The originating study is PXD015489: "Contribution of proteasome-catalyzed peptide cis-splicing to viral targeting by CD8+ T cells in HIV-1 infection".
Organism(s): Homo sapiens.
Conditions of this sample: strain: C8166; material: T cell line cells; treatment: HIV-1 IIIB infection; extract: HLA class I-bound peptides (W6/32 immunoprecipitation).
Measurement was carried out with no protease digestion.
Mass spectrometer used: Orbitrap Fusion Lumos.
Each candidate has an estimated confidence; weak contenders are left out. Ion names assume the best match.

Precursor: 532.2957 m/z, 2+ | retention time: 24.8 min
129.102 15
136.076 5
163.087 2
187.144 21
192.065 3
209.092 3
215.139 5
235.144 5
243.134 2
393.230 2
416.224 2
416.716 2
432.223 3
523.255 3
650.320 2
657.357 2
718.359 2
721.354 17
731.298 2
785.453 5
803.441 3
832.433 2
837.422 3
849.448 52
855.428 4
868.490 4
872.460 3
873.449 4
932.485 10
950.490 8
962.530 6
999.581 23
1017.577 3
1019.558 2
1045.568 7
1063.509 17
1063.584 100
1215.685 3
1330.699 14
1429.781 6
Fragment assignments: {"a(2)": 187.144, "b(2)": 215.139, "y(2)-H2O": 243.134, "y(7)-H2O++": 416.224, "y(7)-NH3++": 416.716, "y(5)": 650.320, "y(6)-CH4SO": 657.357, "y(6)": 721.354, "y(7)-CH4SO": 785.453, "b(7)": 803.441, "y(7)": 849.448, "b(8)-CH4SO": 868.490, "b(8)": 932.485, "y(8)": 962.530, "p": 1063.584}
Peptide: TLKAKNM(ox)EI
Estimated probability: 0.99
Other candidates: nothing close
Molecular formula: C45H82N12O15S
Theoretical neutral mass: 1062.5743 Da
Bonds covered: 6 of 8
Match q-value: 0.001
From protein: StAR-related lipid transfer protein 7, mitochondrial (STARD7, Q9NQZ5)
Location: 322-330
Residues whose order the peaks leave open: K5-M7